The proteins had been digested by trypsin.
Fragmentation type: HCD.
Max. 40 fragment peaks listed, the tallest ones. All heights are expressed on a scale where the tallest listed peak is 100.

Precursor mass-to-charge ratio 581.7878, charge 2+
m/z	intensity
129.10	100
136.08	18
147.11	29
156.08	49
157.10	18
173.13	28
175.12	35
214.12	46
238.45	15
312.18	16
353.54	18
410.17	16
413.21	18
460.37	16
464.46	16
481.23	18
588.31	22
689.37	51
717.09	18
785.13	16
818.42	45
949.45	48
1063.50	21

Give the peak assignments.
175.12 is y1 +R, 312.18 is y2 +H, 689.37 is y5 +TYI, 818.42 is y6 +E, 949.45 is y7 +M, 1063.50 is y8 +N, 214.12 is b2 +VN, 136.08 is immonium Y

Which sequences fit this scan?
VNMETYIHR
Match confidence: 0.99